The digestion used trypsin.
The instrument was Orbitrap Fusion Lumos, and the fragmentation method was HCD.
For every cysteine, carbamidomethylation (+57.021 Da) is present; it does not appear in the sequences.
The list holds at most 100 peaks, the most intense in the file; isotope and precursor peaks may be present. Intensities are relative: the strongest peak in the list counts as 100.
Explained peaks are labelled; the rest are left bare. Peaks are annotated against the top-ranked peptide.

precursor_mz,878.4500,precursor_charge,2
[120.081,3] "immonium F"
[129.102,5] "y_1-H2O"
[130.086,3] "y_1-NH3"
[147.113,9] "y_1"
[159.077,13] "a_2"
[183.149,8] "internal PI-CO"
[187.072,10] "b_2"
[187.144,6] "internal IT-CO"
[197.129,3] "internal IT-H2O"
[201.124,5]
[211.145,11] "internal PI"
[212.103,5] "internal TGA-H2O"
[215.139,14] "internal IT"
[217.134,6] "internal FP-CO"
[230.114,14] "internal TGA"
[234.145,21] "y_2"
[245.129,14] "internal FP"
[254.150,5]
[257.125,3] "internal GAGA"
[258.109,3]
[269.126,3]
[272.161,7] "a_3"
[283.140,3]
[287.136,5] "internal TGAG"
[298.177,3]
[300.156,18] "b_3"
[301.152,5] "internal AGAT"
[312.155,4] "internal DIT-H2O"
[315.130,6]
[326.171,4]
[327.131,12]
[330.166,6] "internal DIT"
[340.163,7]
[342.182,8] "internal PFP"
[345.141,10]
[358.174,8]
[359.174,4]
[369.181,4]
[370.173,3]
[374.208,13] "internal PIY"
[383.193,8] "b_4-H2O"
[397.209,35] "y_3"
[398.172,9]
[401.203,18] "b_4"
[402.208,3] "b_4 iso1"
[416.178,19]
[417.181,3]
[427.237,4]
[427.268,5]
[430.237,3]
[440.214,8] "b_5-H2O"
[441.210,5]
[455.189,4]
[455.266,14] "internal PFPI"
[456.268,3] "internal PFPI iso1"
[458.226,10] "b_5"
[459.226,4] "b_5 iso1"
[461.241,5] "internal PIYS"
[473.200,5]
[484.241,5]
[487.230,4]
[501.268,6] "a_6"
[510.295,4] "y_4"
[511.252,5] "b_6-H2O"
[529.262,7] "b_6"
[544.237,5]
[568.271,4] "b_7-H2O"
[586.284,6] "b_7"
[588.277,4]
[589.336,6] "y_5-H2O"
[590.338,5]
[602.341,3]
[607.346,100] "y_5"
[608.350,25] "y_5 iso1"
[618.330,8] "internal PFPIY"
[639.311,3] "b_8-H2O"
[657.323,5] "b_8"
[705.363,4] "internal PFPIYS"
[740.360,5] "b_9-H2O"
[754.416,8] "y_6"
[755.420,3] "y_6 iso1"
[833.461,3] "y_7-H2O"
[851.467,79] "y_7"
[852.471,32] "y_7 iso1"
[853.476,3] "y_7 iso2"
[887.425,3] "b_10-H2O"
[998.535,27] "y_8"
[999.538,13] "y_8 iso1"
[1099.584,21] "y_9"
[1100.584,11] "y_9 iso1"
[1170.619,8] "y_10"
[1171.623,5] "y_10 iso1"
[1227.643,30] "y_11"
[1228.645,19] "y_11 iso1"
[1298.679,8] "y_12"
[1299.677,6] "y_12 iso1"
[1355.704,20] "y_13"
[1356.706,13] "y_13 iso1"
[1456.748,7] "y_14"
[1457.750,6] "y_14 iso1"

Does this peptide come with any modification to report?
No, none to report.

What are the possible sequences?
- ADITGAGATFPFPIYSK [confident]

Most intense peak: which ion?
The annotation at m/z 607.346 is y_5, which stands for the last 5 residues (PIYSK), charge 1+.